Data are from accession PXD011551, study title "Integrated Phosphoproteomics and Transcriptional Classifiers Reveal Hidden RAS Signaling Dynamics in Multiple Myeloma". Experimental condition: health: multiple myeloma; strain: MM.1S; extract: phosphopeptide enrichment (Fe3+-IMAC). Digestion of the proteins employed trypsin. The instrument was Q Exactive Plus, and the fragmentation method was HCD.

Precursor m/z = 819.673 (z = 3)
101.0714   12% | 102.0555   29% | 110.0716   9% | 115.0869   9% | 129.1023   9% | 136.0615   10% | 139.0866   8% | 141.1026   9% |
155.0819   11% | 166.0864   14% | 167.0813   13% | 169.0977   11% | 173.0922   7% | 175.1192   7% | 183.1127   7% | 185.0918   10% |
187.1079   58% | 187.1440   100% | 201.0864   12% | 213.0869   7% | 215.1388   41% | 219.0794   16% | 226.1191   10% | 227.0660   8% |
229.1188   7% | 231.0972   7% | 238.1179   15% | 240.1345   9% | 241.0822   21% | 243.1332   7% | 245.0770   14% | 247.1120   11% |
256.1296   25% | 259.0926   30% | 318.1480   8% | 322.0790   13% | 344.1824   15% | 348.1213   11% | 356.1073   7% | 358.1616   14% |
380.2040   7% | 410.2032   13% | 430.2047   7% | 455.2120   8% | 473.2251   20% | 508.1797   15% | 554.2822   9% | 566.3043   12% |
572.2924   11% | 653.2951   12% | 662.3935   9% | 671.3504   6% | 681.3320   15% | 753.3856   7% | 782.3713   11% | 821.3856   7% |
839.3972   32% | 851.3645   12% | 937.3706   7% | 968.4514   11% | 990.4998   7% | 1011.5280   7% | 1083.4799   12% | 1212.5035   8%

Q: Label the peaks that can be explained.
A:
mz,ion
102.0555,imm E
155.0819,internal PG
169.0977,y2-18
173.0922,internal AE-28
187.1079,y2
187.1440,a2
201.0864,internal AE
215.1388,b2
219.0794,internal M[+15.9949]A
227.0660,internal ED-18
229.1188,internal EV
231.0972,internal EE-28
241.0822,internal EE-18
243.1332,internal LE
245.0770,internal ED
247.1120,internal VM[+15.9949]
256.1296,y3-98
259.0926,internal EE
318.1480,internal VM[+15.9949]A
322.0790,internal PGS[+79.9663]
344.1824,b3
348.1213,internal M[+15.9949]AE
358.1616,internal EEV
410.2032,y5-98
430.2047,internal GTDR
455.2120,b4-18
473.2251,b4
508.1797,y5
554.2822,b5-18
566.3043,y6-98
572.2924,b5
681.3320,y7-98
782.3713,y8-98
839.3972,y9-98
937.3706,y9
968.4514,y10-98
1083.4799,y11-98
1212.5035,y12-98

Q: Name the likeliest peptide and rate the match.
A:
#1 TLEEVVM[+15.9949]AEEEDEGTDRPGS[+79.9663]PA - very high, 99%

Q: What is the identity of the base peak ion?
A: Peak at m/z 187.1440, assigned a2: the first 2 residues (TL), charge 1+, minus CO.

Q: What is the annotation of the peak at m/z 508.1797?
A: Peak at m/z 508.1797, assigned y5: the last 5 residues (PGSPA), charge 1+.

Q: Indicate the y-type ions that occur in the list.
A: y2, y5 and y9.

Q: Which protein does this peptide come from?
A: SAC3 domain-containing protein 1 (SAC3D1, A6NKF1), residues 383 to 404.